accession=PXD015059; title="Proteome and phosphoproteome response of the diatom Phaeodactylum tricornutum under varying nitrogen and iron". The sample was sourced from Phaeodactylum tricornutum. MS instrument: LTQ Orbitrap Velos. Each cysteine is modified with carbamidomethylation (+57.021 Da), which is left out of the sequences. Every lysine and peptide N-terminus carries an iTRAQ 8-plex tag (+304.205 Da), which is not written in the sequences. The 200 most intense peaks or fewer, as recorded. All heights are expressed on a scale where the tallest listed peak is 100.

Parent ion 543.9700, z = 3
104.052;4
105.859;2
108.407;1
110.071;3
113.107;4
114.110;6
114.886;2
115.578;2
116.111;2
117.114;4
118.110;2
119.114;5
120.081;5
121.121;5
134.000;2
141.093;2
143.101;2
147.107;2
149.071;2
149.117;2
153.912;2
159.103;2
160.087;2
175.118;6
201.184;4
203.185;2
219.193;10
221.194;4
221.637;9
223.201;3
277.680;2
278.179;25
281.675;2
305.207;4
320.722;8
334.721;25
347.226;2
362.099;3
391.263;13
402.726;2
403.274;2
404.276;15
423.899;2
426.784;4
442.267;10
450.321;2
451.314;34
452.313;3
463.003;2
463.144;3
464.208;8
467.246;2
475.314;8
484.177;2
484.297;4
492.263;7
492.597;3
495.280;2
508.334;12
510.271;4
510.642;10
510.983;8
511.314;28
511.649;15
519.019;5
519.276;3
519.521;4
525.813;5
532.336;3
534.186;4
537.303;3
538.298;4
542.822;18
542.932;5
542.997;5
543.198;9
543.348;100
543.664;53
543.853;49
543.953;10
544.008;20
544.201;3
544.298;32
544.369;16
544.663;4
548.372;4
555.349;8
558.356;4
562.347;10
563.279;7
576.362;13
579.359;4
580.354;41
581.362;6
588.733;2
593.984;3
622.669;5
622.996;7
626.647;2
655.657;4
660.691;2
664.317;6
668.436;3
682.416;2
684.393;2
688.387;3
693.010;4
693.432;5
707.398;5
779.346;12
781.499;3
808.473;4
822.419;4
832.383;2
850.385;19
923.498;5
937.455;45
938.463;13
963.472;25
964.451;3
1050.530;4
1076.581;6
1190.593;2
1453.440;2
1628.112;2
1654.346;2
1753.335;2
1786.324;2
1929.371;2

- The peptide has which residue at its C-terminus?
  It is lysine (K).

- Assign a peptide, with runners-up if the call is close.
  VATMDDIEK
P(correct): 99%
Also possible: none

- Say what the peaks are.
  104.052 imm M; 113.107 tag reporter; 114.110 tag reporter; 116.111 tag reporter; 117.114 tag reporter; 118.110 tag reporter; 119.114 tag reporter; 121.121 tag reporter; 281.675 y2-H2O(2+); 305.207 intact tag; 347.226 y3(2+); 362.099 internal-MDD; 404.276 b1; 451.314 y1; 452.313 y1+i; 463.144 internal-TMDD; 475.314 b2; 538.298 parent-NH3(3+); 548.372 a3; 558.356 b3-H2O; 562.347 y2-H2O; 576.362 b3; 580.354 y2; 581.362 y2+i; 693.432 y3; 707.398 b4; 808.473 y4; 822.419 b5; 923.498 y5; 937.455 b6; 938.463 b6+i; 1050.530 b7

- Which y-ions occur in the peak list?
  y1, y2, y3, y4 and y5.

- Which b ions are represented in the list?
  b1, b2, b3, b4, b5, b6 and b7.

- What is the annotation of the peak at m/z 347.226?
  Peak m/z 347.226 -> y3(2+): the last 3 residues (IEK), charge 2+.

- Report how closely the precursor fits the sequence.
  Calculated m/z: 543.9708; error: -1.4 ppm.